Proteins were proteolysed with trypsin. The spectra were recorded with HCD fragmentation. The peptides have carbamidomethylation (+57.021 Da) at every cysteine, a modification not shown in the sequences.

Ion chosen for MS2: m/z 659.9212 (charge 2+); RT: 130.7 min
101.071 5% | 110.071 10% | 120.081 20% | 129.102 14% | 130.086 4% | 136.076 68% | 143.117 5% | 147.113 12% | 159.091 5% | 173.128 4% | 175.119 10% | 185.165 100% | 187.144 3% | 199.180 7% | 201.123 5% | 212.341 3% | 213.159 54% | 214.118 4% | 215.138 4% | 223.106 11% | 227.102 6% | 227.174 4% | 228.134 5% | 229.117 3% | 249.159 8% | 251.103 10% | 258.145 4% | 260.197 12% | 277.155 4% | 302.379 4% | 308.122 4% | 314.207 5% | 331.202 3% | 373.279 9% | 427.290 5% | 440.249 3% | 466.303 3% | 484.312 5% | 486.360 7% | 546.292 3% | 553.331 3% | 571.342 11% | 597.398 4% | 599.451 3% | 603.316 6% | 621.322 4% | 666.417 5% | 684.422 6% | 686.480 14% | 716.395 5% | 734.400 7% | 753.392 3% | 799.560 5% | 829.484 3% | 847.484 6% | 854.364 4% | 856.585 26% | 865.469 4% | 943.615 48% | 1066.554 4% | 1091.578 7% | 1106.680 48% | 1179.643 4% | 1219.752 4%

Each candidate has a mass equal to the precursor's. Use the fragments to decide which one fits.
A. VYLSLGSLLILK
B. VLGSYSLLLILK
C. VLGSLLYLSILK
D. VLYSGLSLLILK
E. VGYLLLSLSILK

VLYSGLSLLILK, option D.

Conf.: 99%
Interpreted peaks: y1-H2O+ = 129.10 | y1-NH3+ = 130.09 | imm Y = 136.08 | y1+ = 147.11 | internal LS-CO = 173.13 | a2+ = 185.17 | internal LL-CO = 199.18 | internal LS = 201.12 | b2+ = 213.16 | internal YS-CO = 223.11 | internal LL = 227.17 | internal LY-CO = 249.16 | internal YS = 251.10 | internal SGL = 258.15 | y2+ = 260.20 | internal LY = 277.16 | internal YSG = 308.12 | internal LSL = 314.21 | y3+ = 373.28 | internal LSLL = 427.29 | y4+ = 486.36 | y5+ = 599.45 | y6+ = 686.48 | y7+ = 799.56 | y8+ = 856.59 | y9+ = 943.62 | y10+ = 1106.68 | y11+ = 1219.75